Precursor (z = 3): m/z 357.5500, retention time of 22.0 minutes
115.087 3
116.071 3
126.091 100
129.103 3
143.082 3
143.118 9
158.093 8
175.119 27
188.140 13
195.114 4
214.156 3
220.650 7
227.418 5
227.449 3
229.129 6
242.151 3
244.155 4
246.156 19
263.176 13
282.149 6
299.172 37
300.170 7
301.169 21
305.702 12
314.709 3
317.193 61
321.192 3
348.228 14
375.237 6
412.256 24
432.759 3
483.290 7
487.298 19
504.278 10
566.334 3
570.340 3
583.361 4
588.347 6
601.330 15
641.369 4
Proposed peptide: IQIQNLSVR
Estimated probability: 55%
Not ruled out: PEIRVTSLR [5%]
More than one peptide fits the precursor and some of the fragments.
Labelled peaks, taking the likeliest candidate: 158.093 = y1-NH3, 175.119 = y1, 214.156 = a2, 242.151 = b2, 483.290 = b4, 570.340 = y5-H2O, 588.347 = y5

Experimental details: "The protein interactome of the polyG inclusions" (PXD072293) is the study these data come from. The sample was obtained from Homo sapiens. Recorded for this sample: strain: HEK293T; material: cells; genotype: nuclear polyG-EGFP overexpression; treatment: transfection with polyG-EGFP plasmid; time: 48 hours post transfection; extract: purified sarcosyl-insoluble inclusion fraction. Enzyme used for proteolysis: trypsin. The fragmentation method was HCD, and the measurements were made on timsTOF Pro.